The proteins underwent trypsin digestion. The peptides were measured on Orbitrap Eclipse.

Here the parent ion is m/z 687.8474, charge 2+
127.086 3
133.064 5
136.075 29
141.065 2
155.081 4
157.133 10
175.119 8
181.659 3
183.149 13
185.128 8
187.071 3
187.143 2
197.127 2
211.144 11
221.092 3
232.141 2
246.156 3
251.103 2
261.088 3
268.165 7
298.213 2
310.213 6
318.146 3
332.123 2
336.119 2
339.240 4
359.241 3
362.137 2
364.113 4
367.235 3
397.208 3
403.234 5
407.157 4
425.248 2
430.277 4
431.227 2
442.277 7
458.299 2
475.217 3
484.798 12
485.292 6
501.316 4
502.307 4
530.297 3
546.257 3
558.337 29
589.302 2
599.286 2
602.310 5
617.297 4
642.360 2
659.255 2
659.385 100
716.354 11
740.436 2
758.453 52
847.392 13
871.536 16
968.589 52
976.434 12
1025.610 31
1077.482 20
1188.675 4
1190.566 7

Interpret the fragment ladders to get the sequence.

With a charge of 2+, the precursor at m/z 687.8474 amounts to 1373.680 Da as a neutral molecule.

With water plus a proton (19.018) as the starting point, the y ladder from the C-terminus reads:
y1 175.119: +156.101 = R
y2 232.141: +57.022 = G
y4 442.277: +210.136 = a gap that may be L/I + P (this step gives no order)
y5 602.310: +160.033 = C(+57.02)
y6 716.354: +114.044 = N
y7 847.392: +131.038 = M
y8 976.434: +129.042 = E
y9 1077.482: +101.048 = T
y10 1190.566: +113.084 = L/I
Beyond the last y ion, up to the whole peptide (MH+): 184.12 = a gap that may be A + L/I (this step gives no order)

b-ion ladder, read starting at the N-terminus, from a single proton (1.007):
b2 185.128: +184.121 = a gap that may be A + L/I (this step gives no order)
b3 298.213: +113.085 = L/I

These singly charged ions give only part of the sequence: (184.121 Da)LTEMNC(cam)(210.136 Da)GR. Leu and Ile weigh the same, so both are written L.

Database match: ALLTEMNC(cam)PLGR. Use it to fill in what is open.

AL accounts for the 184.121 gap (calc. 184.121).
PL accounts for the 210.136 gap (calc. 210.137).
Peptide mass: 1373.680 Da (calculated).

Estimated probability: 0.99
What each peak is: [(157.13, "a2"), (175.12, "y1"), (185.13, "b2"), (232.14, "y2"), (298.21, "b3"), (425.25, "y4-NH3"), (442.28, "y4"), (602.31, "y5"), (716.35, "y6"), (847.39, "y7"), (976.43, "y8"), (1077.48, "y9"), (1190.57, "y10")]
Probably mixed in: ADYGPLVTGAALAR, charge 2, m/z 687.87; its peaks: b2 187.07, y2 246.16, y3 359.24, b4 407.16, y4 430.28, y5 501.32, y6 558.34, b6 617.30, y7 659.39, y8 758.45, y9 871.54, y10 968.59, y11 1025.61, y12 1188.68